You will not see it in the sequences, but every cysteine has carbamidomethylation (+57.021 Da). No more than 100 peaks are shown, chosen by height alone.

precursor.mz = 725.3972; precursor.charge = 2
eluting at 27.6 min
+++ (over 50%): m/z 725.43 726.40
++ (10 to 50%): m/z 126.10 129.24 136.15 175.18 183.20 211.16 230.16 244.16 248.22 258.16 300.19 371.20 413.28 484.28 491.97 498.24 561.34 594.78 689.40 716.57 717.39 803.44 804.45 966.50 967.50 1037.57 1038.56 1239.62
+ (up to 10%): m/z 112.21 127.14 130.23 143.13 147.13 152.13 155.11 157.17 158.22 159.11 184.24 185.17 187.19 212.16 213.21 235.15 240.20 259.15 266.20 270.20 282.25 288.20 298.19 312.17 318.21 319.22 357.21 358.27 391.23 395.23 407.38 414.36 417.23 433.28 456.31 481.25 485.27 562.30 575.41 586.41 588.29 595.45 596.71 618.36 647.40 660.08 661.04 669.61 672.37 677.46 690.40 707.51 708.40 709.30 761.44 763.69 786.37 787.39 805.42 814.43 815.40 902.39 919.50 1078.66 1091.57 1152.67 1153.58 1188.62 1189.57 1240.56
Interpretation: QEPLHQVWLATK
Confidence in the match: very high
PTMs: none | Chemical formula: C67H104N18O18 | Monoisotopic mass: 1448.7776 Da | Precursor mass error: +1.5 ppm | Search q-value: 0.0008 | Taxon: Escherichia coli | Stretches of unproven order: Q1-E2, P3-L4, H5-V7, W8-L9
What each peak is: 147.13 y1, 248.22 y2, 319.22 y3, 618.36 y5, 491.97 y8²⁺, 258.16 b2, 129.24 y1-H2O, 1078.66 y9-NH3, 240.20 b2-H2O, 588.29 b5-NH3, 814.43 b7-H2O, 815.40 b7-NH3, 230.16 a2, 716.57 precursor-H2O²⁺, 159.11 immonium W

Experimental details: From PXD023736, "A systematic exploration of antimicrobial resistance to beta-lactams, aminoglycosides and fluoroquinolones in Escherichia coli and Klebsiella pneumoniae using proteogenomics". Taxon: Escherichia coli. Recorded for this sample: material: cell pellet; medium: Mueller-Hinton II broth; time: overnight culture. For digestion, trypsin was used. Mass spectrometer Orbitrap Fusion Lumos, fragmentation HCD. Fragment m/z values are accurate only to about 0.5.